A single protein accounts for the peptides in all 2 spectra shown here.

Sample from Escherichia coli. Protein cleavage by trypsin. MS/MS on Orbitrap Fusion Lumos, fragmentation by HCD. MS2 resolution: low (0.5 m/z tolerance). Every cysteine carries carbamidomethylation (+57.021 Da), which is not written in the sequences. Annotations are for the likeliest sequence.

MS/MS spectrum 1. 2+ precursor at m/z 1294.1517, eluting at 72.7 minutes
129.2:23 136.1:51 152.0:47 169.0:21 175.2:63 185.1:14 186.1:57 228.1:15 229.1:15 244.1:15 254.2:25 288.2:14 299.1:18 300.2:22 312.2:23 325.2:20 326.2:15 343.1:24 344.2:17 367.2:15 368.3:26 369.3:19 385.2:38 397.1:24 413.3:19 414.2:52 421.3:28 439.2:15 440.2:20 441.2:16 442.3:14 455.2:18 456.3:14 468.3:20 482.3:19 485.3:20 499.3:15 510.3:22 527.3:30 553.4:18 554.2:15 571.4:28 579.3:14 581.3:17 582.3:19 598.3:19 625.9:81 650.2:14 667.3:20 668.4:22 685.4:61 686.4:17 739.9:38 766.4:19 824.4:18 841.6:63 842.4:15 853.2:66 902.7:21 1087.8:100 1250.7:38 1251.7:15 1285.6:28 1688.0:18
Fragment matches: 1087.8: y18++, 853.2: y13++, 841.6: y6, 175.2: y1, 685.4: y5 or b7, 186.1: b2, 414.2: b4, 136.1: imm Y, 739.9: y11++, 385.2: y3, 1250.7: y9, 527.3: b5, 571.4: y4, 368.3: y3-NH3, 397.1: b4-NH3, 510.3: b5-NH3, 668.4: b7-NH3 or y5-NH3, 902.7: y14++, 169.0: b2-NH3, 598.3: b6, 766.4: b8-H2O, 299.1: b3, 824.4: y6-NH3, 553.4: y4-H2O, 581.3: b6-NH3, 842.4: y6 M+1, 1251.7: y9 M+1, 499.3: a5, 367.2: y3-H2O, 288.2: y2
Possible peptides:
- ANLDLASVVPELDMYDRNWPIR, probability 99%

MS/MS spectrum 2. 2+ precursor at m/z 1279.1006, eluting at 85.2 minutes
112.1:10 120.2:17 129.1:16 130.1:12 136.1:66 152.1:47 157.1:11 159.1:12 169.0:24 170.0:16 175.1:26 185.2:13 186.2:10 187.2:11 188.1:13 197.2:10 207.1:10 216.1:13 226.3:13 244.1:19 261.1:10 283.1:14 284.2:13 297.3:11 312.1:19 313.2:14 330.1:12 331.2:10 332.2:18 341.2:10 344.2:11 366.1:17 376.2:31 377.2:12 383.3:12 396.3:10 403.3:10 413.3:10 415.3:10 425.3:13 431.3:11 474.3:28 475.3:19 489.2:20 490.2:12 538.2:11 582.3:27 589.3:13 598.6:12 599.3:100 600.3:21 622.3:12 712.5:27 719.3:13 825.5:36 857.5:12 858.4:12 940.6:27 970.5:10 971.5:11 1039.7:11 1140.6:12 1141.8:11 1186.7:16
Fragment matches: 599.3: y5, 825.5: y7, 582.3: y5-NH3, 940.6: y8, 712.5: y6, 175.1: y1, 600.3: y5 M+1, 244.1: b2, 120.2: imm F, 1186.7: y10, 216.1: a2, 159.1: imm W, 157.1: y1-H2O, 1039.7: y9, 431.3: y3, 331.2: b3, 413.3: y3-H2O
Possible peptides:
- GWSFFNEEMNEFVDLLPAQQR, probability 98%

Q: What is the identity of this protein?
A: Glucose-1-phosphate adenylyltransferase (glgC, P0A6V3).

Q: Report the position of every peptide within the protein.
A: GWSFFNEEMNEFVDLLPAQQR (87-107), ANLDLASVVPELDMYDRNWPIR (286-307).

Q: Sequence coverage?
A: The coverage comes to 43 of 431 residues, or 10%.